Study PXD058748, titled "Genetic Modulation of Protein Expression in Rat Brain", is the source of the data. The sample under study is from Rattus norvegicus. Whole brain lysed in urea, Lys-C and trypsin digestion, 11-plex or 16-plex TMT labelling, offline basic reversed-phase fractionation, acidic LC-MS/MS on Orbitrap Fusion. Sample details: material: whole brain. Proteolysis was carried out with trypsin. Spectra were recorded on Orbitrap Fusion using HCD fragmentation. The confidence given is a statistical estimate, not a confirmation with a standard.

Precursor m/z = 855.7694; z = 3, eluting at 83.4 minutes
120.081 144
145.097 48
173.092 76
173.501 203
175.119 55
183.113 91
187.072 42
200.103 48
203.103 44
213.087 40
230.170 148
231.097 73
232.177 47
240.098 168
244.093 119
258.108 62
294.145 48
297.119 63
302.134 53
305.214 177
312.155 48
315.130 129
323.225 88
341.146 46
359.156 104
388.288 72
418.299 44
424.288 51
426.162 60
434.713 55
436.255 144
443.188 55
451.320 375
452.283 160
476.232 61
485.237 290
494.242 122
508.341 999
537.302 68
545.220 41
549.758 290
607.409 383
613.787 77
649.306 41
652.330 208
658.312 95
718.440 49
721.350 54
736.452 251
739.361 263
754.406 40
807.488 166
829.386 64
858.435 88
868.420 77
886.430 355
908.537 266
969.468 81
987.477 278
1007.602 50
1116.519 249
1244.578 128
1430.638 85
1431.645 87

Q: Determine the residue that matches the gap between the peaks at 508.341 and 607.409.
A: The spacing comes out at 99.068. That corresponds to valine (V), residue mass 99.068.

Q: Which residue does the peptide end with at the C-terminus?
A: Lysine (K)

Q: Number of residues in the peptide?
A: A total of 18 residues.

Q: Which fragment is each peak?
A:
ion	m/z
Imm-F	120.08
int(TA-CO)	145.10
int(TA)	173.09
int(AD)	187.07
int(QA)	200.10
int(TE-CO)	203.10
int(TE-H2O)	213.09
int(TE)	231.10
int(EQ-H2O)	240.10
int(DQ)	244.09
int(EQ)	258.11
int(TAE)	302.13
whole tag	305.21
int(QAD)	315.13
int(TEQ-H2O)	341.15
int(TEQ)	359.16
b_1	436.26
int(QADQ)	443.19
y_1	451.32
y_2	508.34
b_2	537.30
y_3	607.41
b_3	652.33
y_4-H2O	718.44
b_4-H2O	721.35
y_4	736.45
b_4	739.36
y_5	807.49
a_5	858.44
b_5-H2O	868.42
b_5	886.43
y_6	908.54
b_6-H2O	969.47
b_6	987.48
y_7	1007.60
b_7	1116.52
b_8	1244.58
b_10	1430.64
b_10 iso1	1431.65

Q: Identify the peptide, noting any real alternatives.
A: [+304.2071]-MTDSFTEQADQVTAEVGK[+304.2071]
Match probability: 99%
Other contenders: n/a

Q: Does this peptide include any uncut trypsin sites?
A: Count: 0.

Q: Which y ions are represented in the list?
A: y1, y2, y3, y4, y5, y6 and y7.

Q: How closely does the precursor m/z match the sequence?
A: The calculated m/z comes out at 855.7715, for an error of -2.4 ppm.